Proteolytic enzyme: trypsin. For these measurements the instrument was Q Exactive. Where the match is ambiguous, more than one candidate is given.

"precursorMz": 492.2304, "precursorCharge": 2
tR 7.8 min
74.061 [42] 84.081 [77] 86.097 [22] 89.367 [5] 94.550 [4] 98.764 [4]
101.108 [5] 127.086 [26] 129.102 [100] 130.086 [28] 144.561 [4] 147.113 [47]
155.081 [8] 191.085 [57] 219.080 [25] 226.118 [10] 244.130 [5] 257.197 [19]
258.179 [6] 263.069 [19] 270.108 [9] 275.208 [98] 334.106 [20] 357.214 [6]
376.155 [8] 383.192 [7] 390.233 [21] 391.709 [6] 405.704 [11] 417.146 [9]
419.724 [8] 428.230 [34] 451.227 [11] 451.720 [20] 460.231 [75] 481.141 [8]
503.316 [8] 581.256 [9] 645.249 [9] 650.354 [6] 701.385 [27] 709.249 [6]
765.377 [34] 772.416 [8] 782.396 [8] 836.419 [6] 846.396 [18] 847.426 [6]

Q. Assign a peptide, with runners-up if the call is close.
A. M(ox)ADM(ox)IDKK, confident

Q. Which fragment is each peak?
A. 84.081 is K-NH3 immonium | 86.097 is L/I immonium | 101.108 is K immonium | 129.102 is y1-H2O | 130.086 is y1-NH3 | 147.113 is y1 | 155.081 is b2-CH4SO | 191.085 is a2 | 219.080 is b2 | 257.197 is y2-H2O | 258.179 is y2-NH3 | 270.108 is b3-CH4SO | 275.208 is y2 | 334.106 is b3 | 357.214 is IDK internal | 376.155 is DM(ox)I internal | 383.192 is y6 2+ | 390.233 is y3 | 417.146 is b4-CH4SO | 460.231 is precursor-CH4SO 2+ | 481.141 is b4 | 503.316 is y4 | 650.354 is y5 | 701.385 is y6-CH4SO | 709.249 is b6 | 765.377 is y6 | 772.416 is y7-CH4SO | 836.419 is y7

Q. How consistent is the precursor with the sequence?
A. The error is -0.1 ppm relative to the theoretical m/z of 492.2305.

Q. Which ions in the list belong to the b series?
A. b2, b3, b4 and b6.

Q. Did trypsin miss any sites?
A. Missed after K7; count 1.